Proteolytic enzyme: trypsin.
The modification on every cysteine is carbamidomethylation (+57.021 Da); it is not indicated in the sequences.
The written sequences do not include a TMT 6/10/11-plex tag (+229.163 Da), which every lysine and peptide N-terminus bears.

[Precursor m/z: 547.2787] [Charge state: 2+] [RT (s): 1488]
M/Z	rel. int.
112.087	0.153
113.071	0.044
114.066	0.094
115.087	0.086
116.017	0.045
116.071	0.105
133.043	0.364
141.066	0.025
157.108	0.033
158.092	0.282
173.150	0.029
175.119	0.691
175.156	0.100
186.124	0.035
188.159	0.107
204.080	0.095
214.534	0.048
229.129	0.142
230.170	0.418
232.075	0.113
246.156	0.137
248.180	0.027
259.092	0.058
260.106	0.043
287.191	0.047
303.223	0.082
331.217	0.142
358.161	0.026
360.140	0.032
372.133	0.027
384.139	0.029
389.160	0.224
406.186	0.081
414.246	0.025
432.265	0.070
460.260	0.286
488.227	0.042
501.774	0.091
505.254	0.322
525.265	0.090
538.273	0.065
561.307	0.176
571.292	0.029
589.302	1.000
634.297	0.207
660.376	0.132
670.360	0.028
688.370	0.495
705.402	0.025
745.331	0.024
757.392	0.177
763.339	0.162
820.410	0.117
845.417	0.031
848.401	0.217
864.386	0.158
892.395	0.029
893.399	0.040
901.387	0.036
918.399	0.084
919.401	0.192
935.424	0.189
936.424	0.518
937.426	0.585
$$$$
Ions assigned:
imm(R-NH3) 112.087
imm(C(cam)) 133.043
y1-H2O 157.108
y1-NH3 158.092
y1 175.119
internal CA-CO 204.080
y2-NH3 229.129
intact tag 230.170
internal CA 232.075
y2 246.156
internal EE 259.092
internal VC 260.106
a1 303.223
b1 331.217
internal EEV 358.161
y3-NH3 389.160
y3 406.186
a2 432.265
b2 460.260
y4-NH3 488.227
y4 505.254
precursor-H2O²⁺ 538.273
a3 561.307
b3-H2O 571.292
b3 589.302
y5 634.297
a4 660.376
b4-H2O 670.360
b4 688.370
y6-H2O 745.331
y6 763.339
a5 820.410
b5 848.401
Peptide: TEEVCAR
Confidence: 99%
Lower-ranked matches: -
PTMs: only the fixed ones | Precursor mass error: -0.7 ppm | Share of listed intensity explained: 67% | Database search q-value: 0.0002 | Precursor neutral mass: 1092.543 Da